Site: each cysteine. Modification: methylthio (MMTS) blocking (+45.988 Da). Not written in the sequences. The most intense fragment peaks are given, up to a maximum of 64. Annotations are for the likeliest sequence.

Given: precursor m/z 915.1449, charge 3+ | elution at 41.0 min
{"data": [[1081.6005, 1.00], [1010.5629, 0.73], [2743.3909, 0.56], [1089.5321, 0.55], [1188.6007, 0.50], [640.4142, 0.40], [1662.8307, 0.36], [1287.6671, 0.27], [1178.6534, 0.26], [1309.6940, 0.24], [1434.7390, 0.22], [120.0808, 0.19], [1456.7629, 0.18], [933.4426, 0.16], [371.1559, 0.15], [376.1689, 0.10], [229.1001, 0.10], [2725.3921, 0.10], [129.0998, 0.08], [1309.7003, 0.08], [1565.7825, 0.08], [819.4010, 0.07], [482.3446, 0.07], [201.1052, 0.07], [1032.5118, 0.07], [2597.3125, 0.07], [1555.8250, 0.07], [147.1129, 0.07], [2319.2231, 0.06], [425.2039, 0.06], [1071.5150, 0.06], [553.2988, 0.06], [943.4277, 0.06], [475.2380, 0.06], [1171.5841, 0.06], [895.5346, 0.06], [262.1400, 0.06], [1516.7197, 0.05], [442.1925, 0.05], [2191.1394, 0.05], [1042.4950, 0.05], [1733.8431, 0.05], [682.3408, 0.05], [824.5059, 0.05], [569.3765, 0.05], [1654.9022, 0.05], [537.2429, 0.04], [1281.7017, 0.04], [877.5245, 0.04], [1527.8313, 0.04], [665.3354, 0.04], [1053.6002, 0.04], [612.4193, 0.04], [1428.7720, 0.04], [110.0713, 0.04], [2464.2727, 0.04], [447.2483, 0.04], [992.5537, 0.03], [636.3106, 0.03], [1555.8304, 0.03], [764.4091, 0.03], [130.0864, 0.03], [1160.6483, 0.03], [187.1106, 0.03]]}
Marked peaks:
| m/z | ion |
|---|---|
| 147.1129 | y1 |
| 262.1400 | y2 |
| 425.2039 | y3 |
| 553.2988 | y4 |
| 682.3408 | y5 |
| 819.4010 | y6 |
| 933.4426 | y7 |
| 1032.5118 | y8 |
| 1089.5321 | y9 |
| 1188.6007 | y10 |
| 1287.6671 | y11 |
| 1434.7390 | y12 |
| 1565.7825 | y13 |
| 1662.8307 | y14 |
| 482.3446 | b4 |
| 569.3765 | b5 |
| 640.4142 | b6 |
| 824.5059 | b8 |
| 895.5346 | b9 |
| 1010.5629 | b10 |
| 1081.6005 | b11 |
| 1178.6534 | b12 |
| 1309.6940 | b13 |
| 1456.7629 | b14 |
| 1555.8304 | b15 |
| 1654.9022 | b16 |
| 2191.1394 | b21 |
| 2319.2231 | b22 |
| 2597.3125 | b24 |
| 130.0864 | y1-NH3 |
| 1071.5150 | y9-H2O |
| 1171.5841 | y10-NH3 |
| 120.0808 | b2-NH3++ |
| 877.5245 | b9-H2O |
| 992.5537 | b10-H2O |
| 1160.6483 | b12-H2O |
| 2464.2727 | b23-H2O |
| 612.4193 | a6 |
| 1053.6002 | a11 |
| 1281.7017 | a13 |
| 1428.7720 | a14 |
| 1527.8313 | a15 |
| 201.1052 | internal PM-CO |
| 229.1001 | internal PM |
| 371.1559 | internal PSAD |
| 376.1689 | internal PMF |
| 442.1925 | internal PSADA |
| 475.2380 | internal PMFV |
| 110.0713 | imm. H |
Ranking:
* RVIISAPSADAPMFVVGVNHEKYDK (prob. 99%)
Formula: C123H195N33O36S | Error: -1.3 ppm | Share of listed intensity explained: 84% | Observed mass: 2742.413 Da

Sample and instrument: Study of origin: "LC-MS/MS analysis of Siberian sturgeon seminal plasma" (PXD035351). The origin of the sample is Acipenser baerii. Recorded for this sample: material: seminal plasma; treatment: LH-RH injection. Proteins were proteolysed with trypsin. Measured on Orbitrap Exploris 480.